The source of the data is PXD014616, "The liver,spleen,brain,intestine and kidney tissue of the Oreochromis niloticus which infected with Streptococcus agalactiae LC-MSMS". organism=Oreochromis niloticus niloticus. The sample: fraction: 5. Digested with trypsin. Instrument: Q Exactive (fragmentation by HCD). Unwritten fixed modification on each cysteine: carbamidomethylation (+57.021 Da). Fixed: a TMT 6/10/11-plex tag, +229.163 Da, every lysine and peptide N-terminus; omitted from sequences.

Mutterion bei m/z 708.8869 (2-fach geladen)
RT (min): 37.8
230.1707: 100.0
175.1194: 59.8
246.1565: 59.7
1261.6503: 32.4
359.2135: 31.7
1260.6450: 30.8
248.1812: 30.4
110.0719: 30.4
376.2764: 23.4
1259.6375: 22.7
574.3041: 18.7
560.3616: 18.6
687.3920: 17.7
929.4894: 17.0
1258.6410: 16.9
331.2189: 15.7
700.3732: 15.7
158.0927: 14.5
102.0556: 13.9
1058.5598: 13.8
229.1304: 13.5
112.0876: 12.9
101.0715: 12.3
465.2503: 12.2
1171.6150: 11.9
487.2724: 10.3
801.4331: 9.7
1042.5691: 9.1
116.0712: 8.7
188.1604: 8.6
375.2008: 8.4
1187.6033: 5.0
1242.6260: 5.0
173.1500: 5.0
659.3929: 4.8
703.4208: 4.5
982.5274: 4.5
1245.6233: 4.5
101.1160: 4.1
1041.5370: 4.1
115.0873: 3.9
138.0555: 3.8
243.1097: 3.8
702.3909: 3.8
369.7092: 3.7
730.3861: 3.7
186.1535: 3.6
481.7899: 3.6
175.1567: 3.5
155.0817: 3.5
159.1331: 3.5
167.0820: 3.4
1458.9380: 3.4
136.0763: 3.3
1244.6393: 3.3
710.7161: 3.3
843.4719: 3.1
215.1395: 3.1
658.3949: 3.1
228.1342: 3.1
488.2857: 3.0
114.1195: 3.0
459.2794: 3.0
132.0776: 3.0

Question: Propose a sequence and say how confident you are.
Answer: EQSINQLEAR - 0.99

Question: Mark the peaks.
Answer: 101.0715 imm(Q) | 102.0556 imm(E) | 112.0876 imm(R-NH3) | 158.0927 y(1)-NH3 | 175.1194 y(1) | 228.1342 int(IN) | 229.1304 y(2)-NH3 | 230.1707 intact tag | 243.1097 int(NQ) | 246.1565 y(2) | 331.2189 a(1) | 359.2135 b(1) | 375.2008 y(3) | 459.2794 a(2) | 487.2724 b(2) | 488.2857 y(4) | 574.3041 b(3) | 659.3929 a(4) | 687.3920 b(4) | 700.3732 prec-NH3²⁺ | 730.3861 y(6) | 801.4331 b(5) | 843.4719 y(7) | 929.4894 b(6) | 1041.5370 y(9)-NH3 | 1042.5691 b(7) | 1058.5598 y(9) | 1171.6150 b(8)

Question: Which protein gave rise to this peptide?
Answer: Golgin A3 (GOLGA3, I3JYM1), residues 767 to 776.